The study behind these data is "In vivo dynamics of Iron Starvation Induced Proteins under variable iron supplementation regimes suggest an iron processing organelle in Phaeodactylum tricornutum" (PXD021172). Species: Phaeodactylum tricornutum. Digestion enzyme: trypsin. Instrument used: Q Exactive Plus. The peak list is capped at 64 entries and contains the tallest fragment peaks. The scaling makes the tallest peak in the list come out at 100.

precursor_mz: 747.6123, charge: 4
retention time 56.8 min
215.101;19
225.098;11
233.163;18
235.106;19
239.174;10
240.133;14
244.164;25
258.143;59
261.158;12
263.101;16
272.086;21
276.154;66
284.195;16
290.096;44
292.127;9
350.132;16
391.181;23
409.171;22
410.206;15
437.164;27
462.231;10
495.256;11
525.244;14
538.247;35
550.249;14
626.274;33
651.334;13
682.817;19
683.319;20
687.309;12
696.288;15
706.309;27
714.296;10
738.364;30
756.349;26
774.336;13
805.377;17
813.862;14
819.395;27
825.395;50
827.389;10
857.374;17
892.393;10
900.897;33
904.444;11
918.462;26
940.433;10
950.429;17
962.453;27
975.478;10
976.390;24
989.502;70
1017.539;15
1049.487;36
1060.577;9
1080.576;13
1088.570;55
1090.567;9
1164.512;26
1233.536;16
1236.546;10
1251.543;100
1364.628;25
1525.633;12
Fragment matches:
276.154,y2
391.181,y3
538.247,y4
651.334,y5
738.364,y6
825.395,y7
962.453,y8
1049.487,y9
525.244,y9++
1164.512,y10
1251.543,y11
626.274,y11++
1364.628,y12
682.817,y12++
756.349,y13++
813.862,y14++
857.374,y15++
900.897,y16++
950.429,y17++
284.195,b3
989.502,b9
495.256,b9++
1088.570,b10
258.143,y2-H2O
1233.536,y11-H2O
1060.577,a10
215.101,DV internal
225.098,SH internal
233.163,FI-CO internal
235.106,DF-CO internal
261.158,FI internal
263.101,DF internal
272.086,SSD-H2O internal
290.096,SSD internal
292.127,YQ internal
350.132,SDF internal
437.164,SSDF internal
462.231,LGYQ internal
683.319,y12++ M+1
ID: GILGYQNKDVVSSDFISDSHSSIFDEK, firm
Molecular formula: C131H199N33O47 | Precursor mass error: +0.2 ppm | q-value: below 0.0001 | Protein match: Triosephosphate isomerase/glyceraldehyde-3-phosphate dehydrogenase (TPI-GapC3, Q9LE93) | Protein positions: 551-577